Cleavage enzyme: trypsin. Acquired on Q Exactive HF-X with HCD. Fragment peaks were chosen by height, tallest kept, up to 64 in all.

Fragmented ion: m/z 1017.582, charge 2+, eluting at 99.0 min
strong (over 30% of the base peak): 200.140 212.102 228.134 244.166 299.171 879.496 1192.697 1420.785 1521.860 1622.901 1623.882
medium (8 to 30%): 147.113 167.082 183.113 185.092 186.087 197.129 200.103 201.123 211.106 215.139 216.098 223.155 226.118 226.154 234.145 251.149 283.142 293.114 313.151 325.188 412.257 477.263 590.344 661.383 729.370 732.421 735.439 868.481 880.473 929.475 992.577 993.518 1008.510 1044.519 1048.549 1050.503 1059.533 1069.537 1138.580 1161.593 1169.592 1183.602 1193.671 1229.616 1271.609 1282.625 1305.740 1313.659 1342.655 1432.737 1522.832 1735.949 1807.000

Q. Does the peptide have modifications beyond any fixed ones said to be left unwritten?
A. None to report.

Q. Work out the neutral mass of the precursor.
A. Mass (neutral) 2033.149 Da, computed as (m/z − 1.00728) × 2.

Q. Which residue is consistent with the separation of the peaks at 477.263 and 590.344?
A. The gap comes to 113.081. The residue that fits is leucine or isoleucine (L/I), residue mass 113.084.

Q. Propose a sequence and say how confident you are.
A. VQALTTDISLIFAALKDSK [99%]

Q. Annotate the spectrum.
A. y(1) 147.11, IS-H2O internal 183.11, LT-H2O internal 197.13, QA internal 200.10, a(2) 200.14, IS internal 201.12, b(2)-NH3 211.11, LT internal 215.14, b(2) 228.13, y(2) 234.15, b(3) 299.17, b(4) 412.26, y(4) 477.26, y(5) 590.34, y(6) 661.38, b(7) 729.37, y(7) 732.42, y(16)^2+ 868.48, y(8) 879.50, y(9) 992.58, y(11) 1192.70, y(13) 1420.79, y(14) 1521.86, y(15) 1622.90, y(17) 1807.00

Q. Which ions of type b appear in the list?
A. b2, b3, b4 and b7.